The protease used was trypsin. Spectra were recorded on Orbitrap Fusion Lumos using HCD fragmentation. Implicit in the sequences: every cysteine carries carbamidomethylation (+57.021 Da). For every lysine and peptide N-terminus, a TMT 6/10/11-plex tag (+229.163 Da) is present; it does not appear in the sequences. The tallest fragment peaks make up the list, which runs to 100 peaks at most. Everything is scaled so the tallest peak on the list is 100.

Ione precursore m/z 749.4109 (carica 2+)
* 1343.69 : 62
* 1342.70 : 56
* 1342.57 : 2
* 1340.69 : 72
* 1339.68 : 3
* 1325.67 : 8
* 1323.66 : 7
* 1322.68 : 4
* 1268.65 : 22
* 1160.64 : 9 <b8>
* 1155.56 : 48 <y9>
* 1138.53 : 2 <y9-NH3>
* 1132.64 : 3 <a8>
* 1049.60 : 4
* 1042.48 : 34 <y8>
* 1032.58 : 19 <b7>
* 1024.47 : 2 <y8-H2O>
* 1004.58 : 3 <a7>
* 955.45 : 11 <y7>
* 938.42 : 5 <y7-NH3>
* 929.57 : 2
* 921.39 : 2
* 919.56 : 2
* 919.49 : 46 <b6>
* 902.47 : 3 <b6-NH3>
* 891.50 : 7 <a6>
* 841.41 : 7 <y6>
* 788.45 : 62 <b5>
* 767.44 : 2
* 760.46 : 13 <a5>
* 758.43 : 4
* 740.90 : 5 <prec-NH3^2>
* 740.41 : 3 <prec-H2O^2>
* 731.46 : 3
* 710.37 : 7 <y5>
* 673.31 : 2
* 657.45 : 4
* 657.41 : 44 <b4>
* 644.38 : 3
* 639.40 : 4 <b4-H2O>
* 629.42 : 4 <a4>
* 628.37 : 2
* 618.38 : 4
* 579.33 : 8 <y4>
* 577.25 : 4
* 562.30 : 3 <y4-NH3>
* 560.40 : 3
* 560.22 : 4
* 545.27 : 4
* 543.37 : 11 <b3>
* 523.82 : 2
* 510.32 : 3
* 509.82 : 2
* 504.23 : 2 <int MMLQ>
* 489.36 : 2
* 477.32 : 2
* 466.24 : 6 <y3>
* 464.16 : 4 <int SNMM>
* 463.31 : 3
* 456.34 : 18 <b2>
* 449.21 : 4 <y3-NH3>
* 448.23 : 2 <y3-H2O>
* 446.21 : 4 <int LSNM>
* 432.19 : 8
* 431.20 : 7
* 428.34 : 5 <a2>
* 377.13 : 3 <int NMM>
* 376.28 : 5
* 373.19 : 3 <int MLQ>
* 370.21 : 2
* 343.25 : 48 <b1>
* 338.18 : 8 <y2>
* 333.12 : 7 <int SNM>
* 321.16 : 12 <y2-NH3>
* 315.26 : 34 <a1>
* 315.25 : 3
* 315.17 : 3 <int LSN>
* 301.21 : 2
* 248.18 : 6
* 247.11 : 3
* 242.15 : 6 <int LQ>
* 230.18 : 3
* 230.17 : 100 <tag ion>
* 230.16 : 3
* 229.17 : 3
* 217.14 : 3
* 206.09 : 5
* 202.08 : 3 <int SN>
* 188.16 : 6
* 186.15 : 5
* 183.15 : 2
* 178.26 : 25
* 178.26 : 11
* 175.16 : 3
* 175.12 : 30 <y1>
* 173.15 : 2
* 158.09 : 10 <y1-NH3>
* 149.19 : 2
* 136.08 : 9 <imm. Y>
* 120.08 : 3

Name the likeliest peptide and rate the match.
LLSNMMLQYR (confidence 99%)
Probably mixed in: LFQLPTPPLSR, charge 2, m/z 749.45; its peaks: b3 618.38, b4 731.46, y7 767.44, b6 929.57